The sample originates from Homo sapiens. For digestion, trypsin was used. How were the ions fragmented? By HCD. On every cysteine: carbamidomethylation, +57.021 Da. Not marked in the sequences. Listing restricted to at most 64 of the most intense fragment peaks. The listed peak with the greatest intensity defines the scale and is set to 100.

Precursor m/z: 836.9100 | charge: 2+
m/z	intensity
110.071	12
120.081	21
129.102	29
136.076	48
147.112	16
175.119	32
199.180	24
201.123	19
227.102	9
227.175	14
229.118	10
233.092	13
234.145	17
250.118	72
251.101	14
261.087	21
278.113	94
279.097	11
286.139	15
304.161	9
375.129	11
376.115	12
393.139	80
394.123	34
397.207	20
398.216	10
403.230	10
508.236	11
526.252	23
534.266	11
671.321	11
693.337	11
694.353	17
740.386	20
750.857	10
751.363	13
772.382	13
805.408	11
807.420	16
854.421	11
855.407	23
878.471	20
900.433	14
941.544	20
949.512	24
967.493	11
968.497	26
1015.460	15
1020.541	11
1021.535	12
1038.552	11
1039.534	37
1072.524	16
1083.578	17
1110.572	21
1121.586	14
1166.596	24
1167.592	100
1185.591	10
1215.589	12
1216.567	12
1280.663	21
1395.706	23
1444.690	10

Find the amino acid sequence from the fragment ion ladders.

The precursor is at m/z 836.9100, its charge is 2+, and its neutral mass is 1671.805 Da.

y series, C-terminal end first, starting from the mass of water plus a proton (19.018):
y1 147.112: +128.094 = K
y2 234.145: +87.033 = S
y3 397.207: +163.062 = Y
y4 526.252: +129.045 = perhaps E
y6 740.386: +214.134 = a gap that could be L/I + T
y7 855.407: +115.021 = D
y8 968.497: +113.090 = L/I
y9 1039.534: +71.037 = A
y10 1110.572: +71.038 = A
y11 1167.592: +57.020 = G
y12 1280.663: +113.071 = L/I
y13 1395.706: +115.043 = D
Gap from the last y ion to MH+: 277.11 = a gap that could be N + Y

b ions: N-terminus first, starting mass one proton (1.007):
b2 278.113: +277.106 = a gap that could be N + Y
b3 393.139: +115.026 = D

These singly charged ions give only part of the sequence: {277.106}DLGAALD{214.134}{129.045}YSK. L stands for leucine or isoleucine, which have the same mass.

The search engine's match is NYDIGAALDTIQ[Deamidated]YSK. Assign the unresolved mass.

NY weighs 277.106, for the gap of 277.106.
TI weighs 214.132, for the gap of 214.134.
Q[Deamidated] weighs 129.043, for the gap of 129.045.
Total: 1671.799 Da calculated, 1671.805 Da from the precursor.

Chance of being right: 0.99
Peak labels: y11 1167.59 | b2 278.11 | b3 393.14 | a2 250.12 | immonium Y 136.08 | y9 1039.53 | y1-H2O 129.10 | y8 968.50 | y4 526.25 | y13 1395.71 | y7 855.41 | y10 1110.57 | y12 1280.66 | b2-NH3 261.09 | y3 397.21 | y6 740.39 | int. DI-CO 201.12 | y2 234.15 | y1 147.11 | int. DIG 286.14 | int. YS 251.10 | int. YS-H2O 233.09 | y9-H2O 1021.54 | b3-NH3 376.12 | b3-H2O 375.13 | int. YD 279.10 | y4-H2O 508.24 | int. DI 229.12